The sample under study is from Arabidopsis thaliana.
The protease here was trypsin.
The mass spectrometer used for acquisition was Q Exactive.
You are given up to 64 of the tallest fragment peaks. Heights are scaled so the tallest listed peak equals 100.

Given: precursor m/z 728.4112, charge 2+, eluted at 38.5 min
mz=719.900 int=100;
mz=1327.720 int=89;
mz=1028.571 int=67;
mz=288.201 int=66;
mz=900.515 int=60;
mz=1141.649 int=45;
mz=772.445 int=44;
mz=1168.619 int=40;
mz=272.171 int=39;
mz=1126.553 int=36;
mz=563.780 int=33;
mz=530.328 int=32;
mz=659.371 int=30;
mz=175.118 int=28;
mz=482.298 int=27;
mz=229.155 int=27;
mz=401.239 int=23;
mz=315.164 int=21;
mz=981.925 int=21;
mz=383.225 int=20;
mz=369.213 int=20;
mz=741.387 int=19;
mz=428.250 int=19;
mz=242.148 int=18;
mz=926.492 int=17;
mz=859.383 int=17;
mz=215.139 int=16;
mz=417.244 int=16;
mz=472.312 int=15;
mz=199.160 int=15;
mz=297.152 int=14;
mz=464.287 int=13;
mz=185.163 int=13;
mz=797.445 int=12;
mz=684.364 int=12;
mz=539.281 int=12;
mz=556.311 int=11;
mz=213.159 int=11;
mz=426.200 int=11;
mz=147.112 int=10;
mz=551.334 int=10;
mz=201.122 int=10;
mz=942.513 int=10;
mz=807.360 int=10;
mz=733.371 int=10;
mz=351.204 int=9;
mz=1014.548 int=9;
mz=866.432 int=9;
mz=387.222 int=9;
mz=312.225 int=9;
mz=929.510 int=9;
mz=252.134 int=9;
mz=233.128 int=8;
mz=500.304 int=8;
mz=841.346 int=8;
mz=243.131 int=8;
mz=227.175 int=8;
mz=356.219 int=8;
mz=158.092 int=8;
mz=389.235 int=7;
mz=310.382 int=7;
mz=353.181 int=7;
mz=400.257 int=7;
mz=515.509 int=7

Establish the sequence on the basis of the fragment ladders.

Precursor record: m/z 728.4112 | charge 2+ | neutral mass 1454.808 Da.

y series | from C-terminus | start H2O + H+ (19.018):
y1 175.118: +156.100 = R
y2 288.201: +113.083 = L/I
y3 417.244: +129.043 = E
y4 530.328: +113.084 = L/I
y5 659.371: +129.043 = E
y7 900.515: +241.144 = a gap (could be L/I + Q, in either order)
y8 1028.571: +128.056 = Q
y9 1141.649: +113.078 = L/I
y? 1327.720: +186.071 = a gap (could be W, or A + D, or E + G, in either order)
Intact peptide (MH+) less the final y ion: 128.10 = K

b series read N-terminus first; origin at a proton (1.007):
b? 315.164: +314.157 = a gap (could be K + W, or Q + W, in either order)
b? 428.250: +113.086 = L/I
b? 556.311: +128.061 = Q
b? 684.364: +128.053 = Q
b? 797.445: +113.081 = L/I
b? 926.492: +129.047 = E
b? 1168.619: +242.127 = a gap (could be E + L/I, or K + N, in either order)
From the last b ion to the whole peptide (MH+, less water): 269.19 = a gap (could be L/I + R, in either order)

Sequence with mass gaps: K(186.071 Da)LQQLELELR. Each L may be isoleucine.

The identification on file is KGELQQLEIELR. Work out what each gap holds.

The gap of 186.071 is GE, calculated 186.064.
Whole peptide: calculated 1454.809 Da, measured 1454.808.

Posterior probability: 99%
Fragment assignments:
| m/z | ion |
|---|---|
| 719.90 | precursor-NH3++ |
| 1327.72 | y11 |
| 1028.57 | y8 |
| 288.20 | y2 |
| 900.52 | y7 |
| 1141.65 | y9 |
| 1168.62 | b10 |
| 530.33 | y4 |
| 659.37 | y5 |
| 175.12 | y1 |
| 315.16 | b3 |
| 428.25 | b4 |
| 242.15 | internal LQ |
| 926.49 | b8 |
| 215.14 | internal EL-CO |
| 417.24 | y3 |
| 297.15 | b3-H2O |
| 797.45 | b7 |
| 684.36 | b6 |
| 539.28 | b5-NH3 |
| 556.31 | b5 |
| 243.13 | internal EL |
| 356.22 | internal LEI |
| 158.09 | y1-NH3 |
| 400.26 | a4 |